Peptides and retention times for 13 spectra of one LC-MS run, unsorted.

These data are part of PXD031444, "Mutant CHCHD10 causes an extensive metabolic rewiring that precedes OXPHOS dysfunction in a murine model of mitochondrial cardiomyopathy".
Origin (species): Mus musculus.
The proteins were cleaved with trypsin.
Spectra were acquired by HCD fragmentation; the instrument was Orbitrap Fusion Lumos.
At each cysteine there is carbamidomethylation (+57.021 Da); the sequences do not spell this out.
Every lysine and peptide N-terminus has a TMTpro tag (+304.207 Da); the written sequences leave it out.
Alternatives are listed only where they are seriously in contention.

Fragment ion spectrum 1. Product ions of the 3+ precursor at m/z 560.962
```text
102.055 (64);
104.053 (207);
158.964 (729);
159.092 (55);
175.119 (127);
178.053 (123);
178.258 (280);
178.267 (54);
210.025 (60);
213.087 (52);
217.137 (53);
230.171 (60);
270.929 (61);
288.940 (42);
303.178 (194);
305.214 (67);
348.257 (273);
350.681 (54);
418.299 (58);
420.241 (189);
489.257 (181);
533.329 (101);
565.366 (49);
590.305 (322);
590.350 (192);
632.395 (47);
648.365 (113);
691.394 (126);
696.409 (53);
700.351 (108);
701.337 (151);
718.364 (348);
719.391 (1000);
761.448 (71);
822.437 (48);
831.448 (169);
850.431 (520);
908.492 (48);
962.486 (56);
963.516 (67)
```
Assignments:
- imm(E), 102.055
- imm(M), 104.053
- imm(W), 159.092
- y1, 175.119
- y3, 303.178
- whole tag, 305.214
- y6-H2O^2+, 350.681
- b1, 420.241
- y4, 489.257
- b2, 533.329
- y5, 590.305
- b3, 590.350
- a4, 691.394
- y6-H2O, 700.351
- y6-NH3, 701.337
- y6, 718.364
- b4, 719.391
- a5, 822.437
- y7, 831.448
- b5, 850.431
- y8, 962.486
- b6, 963.516
Sequence: DLGEMLQTWGAR
Probability: 0.99
Other candidates: -
tR = 86.8 min

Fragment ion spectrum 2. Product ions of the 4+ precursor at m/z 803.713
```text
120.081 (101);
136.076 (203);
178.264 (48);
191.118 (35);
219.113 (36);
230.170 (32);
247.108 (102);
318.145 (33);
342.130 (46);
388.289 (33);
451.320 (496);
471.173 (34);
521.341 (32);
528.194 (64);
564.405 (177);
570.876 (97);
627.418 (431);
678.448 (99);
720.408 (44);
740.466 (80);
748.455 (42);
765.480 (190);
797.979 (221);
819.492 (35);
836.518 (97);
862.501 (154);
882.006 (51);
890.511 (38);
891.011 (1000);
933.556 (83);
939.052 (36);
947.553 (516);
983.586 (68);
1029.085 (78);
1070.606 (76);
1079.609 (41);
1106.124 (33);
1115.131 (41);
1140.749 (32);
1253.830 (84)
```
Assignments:
- imm(F), 120.081
- imm(Y), 136.076
- internal-AF-CO, 191.118
- internal-AF, 219.113
- internal-PED, 342.130
- y1, 451.320
- internal-PEDE, 471.173
- b7^2+, 521.341
- internal-PEDEG, 528.194
- y2, 564.405
- b8^2+, 570.876
- b9^2+, 627.418
- y3, 678.448
- b11^2+, 740.466
- y4-NH3, 748.455
- y4, 765.480
- b12^2+, 797.979
- y5-NH3, 819.492
- y5, 836.518
- b13^2+, 862.501
- b14-H2O^2+, 882.006
- b14^2+, 891.011
- b15^2+, 947.553
- y6, 983.586
- b16^2+, 1029.085
- b17-H2O^2+, 1070.606
- b17^2+, 1079.609
- b18-H2O^2+, 1106.124
- b18^2+, 1115.131
- b8, 1140.749
- b9, 1253.830
Sequence: ASLRIPVVLPEDEGIYTAFASNIK
Probability: 0.99
Other candidates: -
tR = 104.6 min

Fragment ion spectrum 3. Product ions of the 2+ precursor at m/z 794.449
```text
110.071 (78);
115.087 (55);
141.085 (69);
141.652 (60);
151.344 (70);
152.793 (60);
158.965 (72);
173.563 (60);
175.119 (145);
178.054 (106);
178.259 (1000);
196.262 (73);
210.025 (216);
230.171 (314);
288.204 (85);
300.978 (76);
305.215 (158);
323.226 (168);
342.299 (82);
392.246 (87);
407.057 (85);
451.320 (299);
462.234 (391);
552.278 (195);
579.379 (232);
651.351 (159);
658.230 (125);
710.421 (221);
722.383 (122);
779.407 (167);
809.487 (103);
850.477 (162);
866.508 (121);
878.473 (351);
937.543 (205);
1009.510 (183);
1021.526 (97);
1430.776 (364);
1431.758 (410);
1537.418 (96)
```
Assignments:
- whole tag, 305.215
- b1, 392.246
- y1, 451.320
- b2, 552.278
- y3, 579.379
- b3, 651.351
- y4, 710.421
- b4, 722.383
- b5, 779.407
- y5, 809.487
- a6, 850.477
- y6, 866.508
- b6, 878.473
- y7, 937.543
- b7, 1009.510
Sequence: SCVAGVMGAK
Probability: 0.99
Other candidates: -
tR = 45.9 min

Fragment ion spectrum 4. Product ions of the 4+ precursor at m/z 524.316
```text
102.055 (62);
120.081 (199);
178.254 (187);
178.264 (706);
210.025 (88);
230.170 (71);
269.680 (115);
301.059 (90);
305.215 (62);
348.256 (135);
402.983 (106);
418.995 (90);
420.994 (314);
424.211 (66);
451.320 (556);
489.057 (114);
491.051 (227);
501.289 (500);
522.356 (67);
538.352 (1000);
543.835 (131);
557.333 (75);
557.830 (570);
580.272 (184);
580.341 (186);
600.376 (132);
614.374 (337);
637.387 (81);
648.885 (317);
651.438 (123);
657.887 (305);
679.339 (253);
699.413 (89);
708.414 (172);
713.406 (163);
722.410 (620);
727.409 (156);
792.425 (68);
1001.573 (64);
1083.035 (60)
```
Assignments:
- imm(E), 102.055
- y2^2+, 269.680
- whole tag, 305.215
- y1, 451.320
- b7^2+, 501.289
- y2, 538.352
- b8^2+, 557.830
- b9^2+, 614.374
- b10-H2O^2+, 648.885
- y3, 651.438
- b10^2+, 657.887
- b11-H2O^2+, 713.406
- b11^2+, 722.410
- b7, 1001.573
Sequence: SGRDPLAILSEISK
Probability: 0.99
Other candidates: -
tR = 87.0 min

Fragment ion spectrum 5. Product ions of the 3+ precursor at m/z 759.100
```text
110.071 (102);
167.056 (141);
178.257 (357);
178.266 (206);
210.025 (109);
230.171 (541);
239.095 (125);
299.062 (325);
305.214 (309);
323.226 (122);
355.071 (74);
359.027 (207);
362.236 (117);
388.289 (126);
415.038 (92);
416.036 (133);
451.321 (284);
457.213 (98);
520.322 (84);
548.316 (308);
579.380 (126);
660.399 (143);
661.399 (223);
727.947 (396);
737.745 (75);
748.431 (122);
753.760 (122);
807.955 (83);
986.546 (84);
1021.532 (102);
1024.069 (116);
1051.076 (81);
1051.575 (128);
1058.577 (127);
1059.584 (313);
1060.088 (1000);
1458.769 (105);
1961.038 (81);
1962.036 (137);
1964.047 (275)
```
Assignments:
- whole tag, 305.214
- b1, 362.236
- y1, 451.321
- a2, 520.322
- b2, 548.316
- y2, 579.380
- b3, 661.399
- b4, 748.431
- y9^2+, 807.955
- b7, 1021.532
Sequence: GWISGSEENKQK
Probability: 0.99
Other candidates: -
tR = 42.8 min

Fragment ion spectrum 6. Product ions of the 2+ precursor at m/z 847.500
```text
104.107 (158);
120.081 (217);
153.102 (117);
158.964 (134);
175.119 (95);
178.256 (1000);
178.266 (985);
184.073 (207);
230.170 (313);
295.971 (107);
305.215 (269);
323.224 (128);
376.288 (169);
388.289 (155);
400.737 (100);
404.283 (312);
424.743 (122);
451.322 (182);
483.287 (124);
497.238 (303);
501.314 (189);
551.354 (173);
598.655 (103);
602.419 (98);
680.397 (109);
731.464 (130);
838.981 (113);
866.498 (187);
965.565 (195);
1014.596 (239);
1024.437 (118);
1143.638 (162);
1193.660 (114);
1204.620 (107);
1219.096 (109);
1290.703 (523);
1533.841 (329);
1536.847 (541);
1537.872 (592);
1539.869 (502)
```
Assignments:
- imm(F), 120.081
- y1, 175.119
- whole tag, 305.215
- a1, 376.288
- b1, 404.283
- y4, 501.314
- b2, 551.354
- b3, 680.397
- precursor-NH3^2+, 838.981
- b5, 866.498
- b6, 965.565
- y9, 1014.596
- y10, 1143.638
- b8, 1193.660
- y11, 1290.703
Sequence: VFESVVVEVLNR
Probability: 0.99
Other candidates: -
tR = 110.7 min

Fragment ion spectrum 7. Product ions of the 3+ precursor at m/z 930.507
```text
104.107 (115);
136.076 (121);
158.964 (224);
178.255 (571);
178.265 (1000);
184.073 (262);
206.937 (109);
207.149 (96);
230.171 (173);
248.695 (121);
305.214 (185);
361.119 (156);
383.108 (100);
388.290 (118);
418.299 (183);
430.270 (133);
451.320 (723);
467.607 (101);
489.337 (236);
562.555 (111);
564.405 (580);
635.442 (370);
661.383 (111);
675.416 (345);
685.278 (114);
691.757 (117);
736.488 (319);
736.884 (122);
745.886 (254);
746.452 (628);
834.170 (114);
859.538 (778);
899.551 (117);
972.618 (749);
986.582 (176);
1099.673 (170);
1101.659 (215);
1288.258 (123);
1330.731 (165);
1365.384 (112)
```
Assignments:
- imm(Y), 136.076
- whole tag, 305.214
- internal-CEA, 361.119
- b1, 418.299
- y1, 451.320
- b2, 489.337
- y2, 564.405
- y3, 635.442
- b3, 675.416
- y4, 736.488
- b4, 746.452
- b5, 859.538
- y5, 899.551
- b6, 972.618
- y6, 986.582
- y7, 1099.673
- b7, 1101.659
- b9, 1330.731
Sequence: LAWALIEDNCEALSYTAIK
Probability: 0.99
Other candidates: -
tR = 113.1 min

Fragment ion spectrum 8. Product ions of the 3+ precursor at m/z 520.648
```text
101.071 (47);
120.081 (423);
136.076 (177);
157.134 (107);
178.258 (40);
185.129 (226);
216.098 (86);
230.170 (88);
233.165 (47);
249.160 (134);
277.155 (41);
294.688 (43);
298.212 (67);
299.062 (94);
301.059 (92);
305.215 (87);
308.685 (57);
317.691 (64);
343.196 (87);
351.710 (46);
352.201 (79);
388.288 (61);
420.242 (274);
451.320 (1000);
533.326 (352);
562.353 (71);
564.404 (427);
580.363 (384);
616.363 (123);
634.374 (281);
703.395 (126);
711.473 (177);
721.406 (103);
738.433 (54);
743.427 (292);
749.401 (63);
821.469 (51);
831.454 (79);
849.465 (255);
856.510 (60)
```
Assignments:
- imm(Q), 101.071
- imm(F), 120.081
- internal-SQ, 216.098
- whole tag, 305.215
- b1, 420.242
- y1, 451.320
- b2, 533.326
- y2, 564.404
- b3-H2O, 616.363
- b3, 634.374
- b4-H2O, 703.395
- y3, 711.473
- b4, 721.406
- a5, 821.469
- b5-H2O, 831.454
- b5, 849.465
Sequence: DLTSQFLK
Probability: 0.99
Other candidates: -
tR = 66.7 min

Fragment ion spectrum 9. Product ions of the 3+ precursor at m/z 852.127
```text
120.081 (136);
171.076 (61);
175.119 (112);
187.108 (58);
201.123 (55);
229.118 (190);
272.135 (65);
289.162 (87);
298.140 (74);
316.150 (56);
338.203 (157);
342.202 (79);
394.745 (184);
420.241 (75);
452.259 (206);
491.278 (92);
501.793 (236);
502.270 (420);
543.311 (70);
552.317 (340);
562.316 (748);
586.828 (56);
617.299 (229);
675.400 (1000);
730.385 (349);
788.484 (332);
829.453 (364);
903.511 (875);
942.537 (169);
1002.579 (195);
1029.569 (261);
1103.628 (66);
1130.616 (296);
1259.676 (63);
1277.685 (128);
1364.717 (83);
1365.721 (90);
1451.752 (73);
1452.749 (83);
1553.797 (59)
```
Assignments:
- imm(F), 120.081
- y1, 175.119
- internal-VT, 201.123
- internal-ID, 229.118
- y2-NH3, 272.135
- y2, 289.162
- internal-DVT-H2O, 298.140
- internal-DVT, 316.150
- internal-IID, 342.202
- b1, 420.241
- b2, 491.278
- y4, 502.270
- b3, 562.316
- y5, 617.299
- b4, 675.400
- y6, 730.385
- b5, 788.484
- y7, 829.453
- b6, 903.511
- y8, 942.537
- b7, 1002.579
- y9, 1029.569
- b8, 1103.628
- y10, 1130.616
- b10-H2O, 1259.676
- b10, 1277.685
- y12, 1364.717
- y12 M+1, 1365.721
- y13, 1451.752
- y13 M+1, 1452.749
Sequence: DAAIIDVTSSFTSLVLDNVNR
Probability: 0.99
Other candidates: -
tR = 119.5 min

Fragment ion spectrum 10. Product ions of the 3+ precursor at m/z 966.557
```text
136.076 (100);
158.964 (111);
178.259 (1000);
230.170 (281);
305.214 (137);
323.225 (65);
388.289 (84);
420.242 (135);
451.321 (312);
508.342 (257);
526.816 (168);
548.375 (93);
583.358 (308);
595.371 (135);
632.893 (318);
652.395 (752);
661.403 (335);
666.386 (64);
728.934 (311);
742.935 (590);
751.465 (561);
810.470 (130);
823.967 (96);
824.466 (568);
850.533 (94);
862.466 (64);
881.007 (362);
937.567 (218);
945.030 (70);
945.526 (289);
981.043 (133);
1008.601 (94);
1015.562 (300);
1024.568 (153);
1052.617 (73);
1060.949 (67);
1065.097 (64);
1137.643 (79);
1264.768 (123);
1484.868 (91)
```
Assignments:
- imm(Y), 136.076
- whole tag, 305.214
- b1, 420.242
- y1, 451.321
- y2, 508.342
- b4^2+, 526.816
- b5^2+, 583.358
- y3, 595.371
- b6^2+, 632.893
- y4, 652.395
- b7^2+, 661.403
- b8^2+, 742.935
- y5, 751.465
- b9^2+, 824.466
- y6, 850.533
- b10^2+, 881.007
- y7, 937.567
- b11^2+, 945.526
- b12^2+, 981.043
- y8, 1008.601
- b13-H2O^2+, 1015.562
- b13^2+, 1024.568
- b4, 1052.617
- b14-H2O^2+, 1065.097
- y9, 1137.643
- b6, 1264.768
- b8, 1484.868
Sequence: DAKELVGYYIEASVVGSGK
Probability: 0.99
Other candidates: -
tR = 99.9 min

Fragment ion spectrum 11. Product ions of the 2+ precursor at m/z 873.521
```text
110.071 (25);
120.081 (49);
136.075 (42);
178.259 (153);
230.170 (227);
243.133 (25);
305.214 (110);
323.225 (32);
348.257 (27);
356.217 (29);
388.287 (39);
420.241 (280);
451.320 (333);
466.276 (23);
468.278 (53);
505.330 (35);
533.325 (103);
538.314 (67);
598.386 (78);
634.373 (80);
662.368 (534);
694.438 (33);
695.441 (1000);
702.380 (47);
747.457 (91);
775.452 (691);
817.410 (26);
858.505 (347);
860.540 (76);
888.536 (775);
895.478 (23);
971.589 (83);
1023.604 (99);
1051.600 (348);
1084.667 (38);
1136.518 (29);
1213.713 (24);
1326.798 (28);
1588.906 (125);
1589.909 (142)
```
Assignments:
- imm(F), 120.081
- imm(Y), 136.075
- internal-LE, 243.133
- whole tag, 305.214
- internal-LEL, 356.217
- b1, 420.241
- y1, 451.320
- a2, 505.330
- b2, 533.325
- y2, 598.386
- a3, 634.373
- b3, 662.368
- y3, 695.441
- a4, 747.457
- b4, 775.452
- y4, 858.505
- a5, 860.540
- b5, 888.536
- y5, 971.589
- a6, 1023.604
- b6, 1051.600
- y6, 1084.667
- y7, 1213.713
- y8, 1326.798
Sequence: DLELLYPFK
Probability: 0.99
Other candidates: -
tR = 96.7 min

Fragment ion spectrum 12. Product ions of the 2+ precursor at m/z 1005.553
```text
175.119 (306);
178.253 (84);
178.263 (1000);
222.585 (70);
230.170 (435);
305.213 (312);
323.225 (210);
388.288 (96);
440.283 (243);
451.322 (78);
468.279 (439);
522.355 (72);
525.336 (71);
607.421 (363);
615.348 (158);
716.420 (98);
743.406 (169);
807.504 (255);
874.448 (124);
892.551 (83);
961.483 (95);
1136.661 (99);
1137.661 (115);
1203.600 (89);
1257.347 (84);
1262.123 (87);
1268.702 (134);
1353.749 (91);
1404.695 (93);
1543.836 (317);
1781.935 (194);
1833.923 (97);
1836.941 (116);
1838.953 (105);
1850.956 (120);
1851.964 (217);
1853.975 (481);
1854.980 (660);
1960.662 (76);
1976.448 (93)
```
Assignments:
- y1, 175.119
- whole tag, 305.213
- a1, 440.283
- b1, 468.279
- y2, 607.421
- b2, 615.348
- b3, 743.406
- y4, 807.504
- b4, 874.448
- b5, 961.483
- y7, 1136.661
- y7 M+1, 1137.661
- b7, 1203.600
Sequence: YFQMSLEAEKR
Probability: 0.99
Other candidates: -
tR = 59.1 min

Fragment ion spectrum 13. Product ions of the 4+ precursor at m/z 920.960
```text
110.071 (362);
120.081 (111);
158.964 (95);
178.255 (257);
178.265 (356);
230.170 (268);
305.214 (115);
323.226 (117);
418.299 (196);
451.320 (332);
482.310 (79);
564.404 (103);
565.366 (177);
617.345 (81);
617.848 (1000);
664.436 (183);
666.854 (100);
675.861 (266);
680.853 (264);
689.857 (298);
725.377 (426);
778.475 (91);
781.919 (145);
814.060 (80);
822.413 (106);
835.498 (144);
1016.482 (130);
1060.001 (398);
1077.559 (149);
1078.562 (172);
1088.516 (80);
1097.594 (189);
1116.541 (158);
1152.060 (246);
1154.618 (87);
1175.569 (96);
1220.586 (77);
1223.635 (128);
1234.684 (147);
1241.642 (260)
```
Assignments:
- imm(H), 110.071
- imm(F), 120.081
- whole tag, 305.214
- b1, 418.299
- y1, 451.320
- b2, 565.366
- y7^2+, 617.848
- b3, 664.436
- y8-NH3^2+, 666.854
- b11-H2O^2+, 680.853
- b11^2+, 689.857
- b12^2+, 725.377
- b5, 778.475
- b13^2+, 781.919
- y17^3+, 814.060
- y10^2+, 822.413
- b6, 835.498
- y13^2+, 1016.482
- y14^2+, 1060.001
- y26^3+, 1088.516
- b8, 1097.594
- y15^2+, 1116.541
- y16^2+, 1152.060
- b9, 1154.618
- y17^2+, 1220.586
- b10-H2O, 1223.635
- y7, 1234.684
- b10, 1241.642
Sequence: LFVGGGFDGSHAISCVEMYDPTRNEWK
Probability: 0.99
Other candidates: -
tR = 88.1 min